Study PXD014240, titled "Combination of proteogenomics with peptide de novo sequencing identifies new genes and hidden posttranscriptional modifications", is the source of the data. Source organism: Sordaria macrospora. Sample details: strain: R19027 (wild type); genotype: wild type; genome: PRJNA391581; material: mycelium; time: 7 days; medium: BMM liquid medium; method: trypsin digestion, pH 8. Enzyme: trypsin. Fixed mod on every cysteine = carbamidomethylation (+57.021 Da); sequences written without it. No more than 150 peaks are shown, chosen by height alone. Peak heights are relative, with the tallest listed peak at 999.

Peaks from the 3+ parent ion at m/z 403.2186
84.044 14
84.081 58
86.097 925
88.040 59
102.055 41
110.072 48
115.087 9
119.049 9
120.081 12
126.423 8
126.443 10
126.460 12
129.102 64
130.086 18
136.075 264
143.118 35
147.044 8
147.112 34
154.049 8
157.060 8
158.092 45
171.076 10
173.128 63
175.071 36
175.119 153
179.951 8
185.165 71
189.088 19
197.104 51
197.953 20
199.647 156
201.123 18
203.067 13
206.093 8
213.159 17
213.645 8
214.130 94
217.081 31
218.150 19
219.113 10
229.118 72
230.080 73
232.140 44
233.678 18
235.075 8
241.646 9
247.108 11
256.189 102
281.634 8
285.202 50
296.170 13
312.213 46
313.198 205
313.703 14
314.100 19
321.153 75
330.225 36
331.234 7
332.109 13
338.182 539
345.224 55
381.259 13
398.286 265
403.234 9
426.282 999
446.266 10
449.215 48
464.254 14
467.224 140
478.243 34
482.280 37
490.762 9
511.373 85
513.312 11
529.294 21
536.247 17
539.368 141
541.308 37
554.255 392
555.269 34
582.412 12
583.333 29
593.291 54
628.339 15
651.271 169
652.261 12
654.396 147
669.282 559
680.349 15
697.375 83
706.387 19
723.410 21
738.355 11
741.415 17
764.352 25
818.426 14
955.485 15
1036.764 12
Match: GRVIIDSEYR 0.99
Error: -1.4 ppm | Intensity explained: 79% | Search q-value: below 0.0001 | Protein match: Dihydrolipoyl dehydrogenase (SMACR_08297, A0A8S8ZJB7) | Protein positions: 331-340 | Species: Sordaria macrospora
Fragment ions: 84.044 -> E-H2O immonium; 86.097 -> L/I immonium; 88.040 -> D immonium; 102.055 -> E immonium; 136.075 -> Y immonium; 158.092 -> y1-NH3; 175.071 -> internal DS-CO; 175.119 -> y1; 185.165 -> internal VI-CO; 189.088 -> internal SE-CO; 197.104 -> b2-NH3; 201.123 -> internal ID-CO; 203.067 -> internal DS; 213.159 -> internal VI; 213.645 -> b4 2+; 214.130 -> b2; 217.081 -> internal SE; 229.118 -> internal ID; 285.202 -> a3; 296.170 -> b3-NH3; 313.198 -> b3; 314.100 -> internal DSE-H2O; 321.153 -> y2-NH3; 332.109 -> internal DSE; 338.182 -> y2; 398.286 -> a4; 426.282 -> b4; 449.215 -> y3-H2O; 467.224 -> y3; 511.373 -> a5; 536.247 -> y4-H2O; 539.368 -> b5; 554.255 -> y4; 651.271 -> y5-H2O; 652.261 -> y5-NH3; 654.396 -> b6; 669.282 -> y5; 723.410 -> b7-H2O; 764.352 -> y6-H2O
Another precursor seems to contribute: VGPHSDVADLAK/3 at m/z 403.55, with 147.112 -> y1; 218.150 -> y2; 331.234 -> y3; 478.243 -> b5; 818.426 -> y8; 955.485 -> y9